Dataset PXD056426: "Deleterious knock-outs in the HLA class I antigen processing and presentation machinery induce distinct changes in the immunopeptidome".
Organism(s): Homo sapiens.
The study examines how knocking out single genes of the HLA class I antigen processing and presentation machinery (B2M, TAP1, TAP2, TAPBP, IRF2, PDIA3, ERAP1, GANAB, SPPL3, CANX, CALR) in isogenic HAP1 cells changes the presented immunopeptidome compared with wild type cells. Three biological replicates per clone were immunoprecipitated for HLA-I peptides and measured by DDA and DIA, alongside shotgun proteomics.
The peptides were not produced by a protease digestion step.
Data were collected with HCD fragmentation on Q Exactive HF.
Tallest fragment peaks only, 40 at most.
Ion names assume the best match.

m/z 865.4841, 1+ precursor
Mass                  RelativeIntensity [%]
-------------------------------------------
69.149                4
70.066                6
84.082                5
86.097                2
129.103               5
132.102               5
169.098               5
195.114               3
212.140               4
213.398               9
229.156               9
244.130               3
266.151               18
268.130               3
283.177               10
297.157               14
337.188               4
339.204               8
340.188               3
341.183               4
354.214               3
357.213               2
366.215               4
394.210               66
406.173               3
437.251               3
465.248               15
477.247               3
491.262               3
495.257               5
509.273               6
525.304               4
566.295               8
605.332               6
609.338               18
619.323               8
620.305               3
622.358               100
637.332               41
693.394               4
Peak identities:
70.07 Imm-P
86.10 Imm-L/I
132.10 y1+
169.10 int(AP)
195.11 int(PP)
229.16 y2+
244.13 b3+
266.15 int(APP)
297.16 int(PAQ)
337.19 int(AAPP)
339.20 y3-H2O+
341.18 b4+
357.21 y3+
394.21 int(PPAQ)
491.26 b6-H2O+
509.27 b6+
525.30 y5+
605.33 y6-NH3+
609.34 a7+
619.32 b7-H2O+
620.31 b7-NH3+
622.36 y6+
637.33 b7+
693.39 y7+
Possible identities:
1. TAAPPAQPL - confident, 99%
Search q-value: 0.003 | Source protein: Bromodomain-containing protein 2 (BRD2, P25440) | Taxon: Homo sapiens | Precursor neutral mass: 864.477 Da